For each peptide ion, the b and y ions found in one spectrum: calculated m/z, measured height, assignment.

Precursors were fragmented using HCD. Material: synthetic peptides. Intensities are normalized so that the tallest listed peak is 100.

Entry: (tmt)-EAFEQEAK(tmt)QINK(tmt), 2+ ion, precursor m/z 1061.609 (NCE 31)
359.21|100 b(1); 376.28|57 y(1); 430.25|30 b(2); 490.32|47 y(2)
577.32|30 b(3); 580.38|17 y(6)++; 603.40|23 y(3); 706.36|43 b(4)
708.93|13 y(8)++; 731.46|27 y(4); 760.41|10 b(9)++; 834.42|23 b(5)
873.97|13 b(11)++; 882.51|17 y(11)++; 963.46|30 b(6); 1034.50|10 b(7)
1088.72|20 y(5); 1159.76|23 y(6); 1391.76|17 b(8); 1632.90|13 b(10)

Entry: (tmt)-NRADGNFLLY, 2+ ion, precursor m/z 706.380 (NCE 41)
182.08|16 y(1); 295.17|8 y(2); 372.20|7 b(5)++; 429.22|100 b(6)++
500.31|8 b(2); 502.76|67 b(7)++; 559.30|29 b(8)++; 571.35|3 b(3)
669.36|26 y(5); 686.38|35 b(4); 726.38|15 y(6); 743.40|7 b(5)
857.44|84 b(6); 1004.51|47 b(7); 1117.60|14 b(8)

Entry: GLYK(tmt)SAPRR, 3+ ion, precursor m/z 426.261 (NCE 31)
171.11|12 b(2); 175.12|100 y(1); 214.64|9 y(3)++; 428.27|41 y(3)
472.30|13 y(6)++; 551.83|21 b(8)++; 553.84|32 y(7)++; 586.34|26 y(5)
778.47|8 b(5)

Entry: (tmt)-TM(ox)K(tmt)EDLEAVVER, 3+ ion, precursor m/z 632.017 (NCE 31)
175.12|62 y(1); 304.16|3 y(2); 331.22|4 b(1); 403.23|2 y(3)
418.26|2 b(3)++; 482.78|11 b(4)++; 502.30|2 y(4); 540.29|100 b(5)++
573.34|24 y(5); 596.84|9 b(6)++; 661.36|39 b(7)++; 696.88|44 b(8)++
702.38|8 y(6); 708.90|7 y(10)++; 746.41|58 b(9)++; 782.42|11 y(11)++
795.94|29 b(10)++; 815.46|81 y(7); 860.47|46 b(11)++; 930.49|9 y(8)

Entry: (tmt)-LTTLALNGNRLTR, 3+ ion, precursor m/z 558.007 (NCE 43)
175.12|100 y(1); 276.17|10 y(2); 343.25|26 b(1); 358.71|5 y(6)++
389.25|15 y(3); 415.73|3 y(7)++; 444.30|25 b(2); 507.79|6 y(9)++
545.35|72 b(3); 564.33|7 y(10)++; 614.86|5 y(11)++; 642.39|11 b(10)++
658.43|49 b(4); 665.38|17 y(12)++; 716.42|3 y(6); 729.47|40 b(5)
749.45|7 b(12)++; 830.46|4 y(7); 842.55|3 b(6); 943.54|2 y(8)
1014.58|4 y(9); 1127.66|2 y(10)